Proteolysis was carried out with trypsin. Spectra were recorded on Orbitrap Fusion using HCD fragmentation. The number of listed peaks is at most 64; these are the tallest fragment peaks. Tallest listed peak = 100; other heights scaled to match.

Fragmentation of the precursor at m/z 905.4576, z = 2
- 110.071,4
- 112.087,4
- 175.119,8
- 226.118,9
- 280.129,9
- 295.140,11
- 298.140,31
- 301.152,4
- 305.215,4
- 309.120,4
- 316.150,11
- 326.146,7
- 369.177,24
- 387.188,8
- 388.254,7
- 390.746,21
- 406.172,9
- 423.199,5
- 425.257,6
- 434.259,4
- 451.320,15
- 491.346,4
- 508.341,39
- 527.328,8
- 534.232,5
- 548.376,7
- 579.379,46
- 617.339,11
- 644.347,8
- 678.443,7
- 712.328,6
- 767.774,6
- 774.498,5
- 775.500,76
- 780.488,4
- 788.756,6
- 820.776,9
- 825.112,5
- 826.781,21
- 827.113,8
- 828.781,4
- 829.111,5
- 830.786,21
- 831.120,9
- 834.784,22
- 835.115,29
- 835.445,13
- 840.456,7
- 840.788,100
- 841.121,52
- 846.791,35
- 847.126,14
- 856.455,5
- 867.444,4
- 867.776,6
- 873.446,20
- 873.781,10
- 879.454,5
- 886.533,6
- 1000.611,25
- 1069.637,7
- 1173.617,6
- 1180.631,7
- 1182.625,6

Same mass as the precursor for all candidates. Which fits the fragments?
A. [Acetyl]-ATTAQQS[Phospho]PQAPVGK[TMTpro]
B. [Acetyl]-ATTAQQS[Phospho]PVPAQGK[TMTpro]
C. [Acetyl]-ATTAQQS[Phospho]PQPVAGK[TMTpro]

C

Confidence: secure
Annotation: 298.140 is b3-18; 301.152 is TAQ internal; 305.215 is cleaved tag; 316.150 is b3; 369.177 is b4-18; 387.188 is b4; 451.320 is y1; 508.341 is y2; 579.379 is y3; 678.443 is y4; 712.328 is b7-98; 775.500 is y5; 886.533 is y6-17; 1000.611 is y7; 1069.637 is y8-98